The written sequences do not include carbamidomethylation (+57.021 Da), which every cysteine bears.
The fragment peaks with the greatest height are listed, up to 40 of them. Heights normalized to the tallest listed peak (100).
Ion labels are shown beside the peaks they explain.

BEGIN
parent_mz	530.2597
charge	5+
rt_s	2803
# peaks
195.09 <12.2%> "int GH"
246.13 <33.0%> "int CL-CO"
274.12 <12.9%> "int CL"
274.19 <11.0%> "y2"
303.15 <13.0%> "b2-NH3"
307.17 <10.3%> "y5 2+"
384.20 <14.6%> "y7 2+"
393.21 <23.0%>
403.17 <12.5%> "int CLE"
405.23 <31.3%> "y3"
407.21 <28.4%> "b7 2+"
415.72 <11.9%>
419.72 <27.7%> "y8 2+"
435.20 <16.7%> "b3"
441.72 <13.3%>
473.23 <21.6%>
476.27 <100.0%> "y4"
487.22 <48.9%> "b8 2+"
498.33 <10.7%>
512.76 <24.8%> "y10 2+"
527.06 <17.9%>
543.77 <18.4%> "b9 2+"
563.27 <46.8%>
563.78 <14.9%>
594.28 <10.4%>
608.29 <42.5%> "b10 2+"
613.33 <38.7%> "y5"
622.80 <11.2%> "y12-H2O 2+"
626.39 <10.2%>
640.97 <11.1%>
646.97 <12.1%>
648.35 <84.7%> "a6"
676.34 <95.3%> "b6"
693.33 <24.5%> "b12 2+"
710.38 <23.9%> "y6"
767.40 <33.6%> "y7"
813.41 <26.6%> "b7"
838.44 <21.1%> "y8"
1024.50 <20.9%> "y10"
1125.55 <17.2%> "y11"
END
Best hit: YRDAGLHCLELGHTGEAGPHAMVR 0.99
Modified residues: only the fixed ones; Calculated mass: 2646.2544 Da; Protein match: Phosphoribosylformylglycinamidine synthase (PFAS, O15067); Position in protein: 968-991; Protein's organism: Homo sapiens; Stretches of unproven order: Y1-D3, A4-L6, L11-G12, G15-E16, V23-R24

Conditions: Organism of origin: Homo sapiens. Sample details: material: cultured colon cancer cells; method: Q Exactive LC-MS/MS. The protein sample was treated with trypsin for digestion. These are HCD spectra.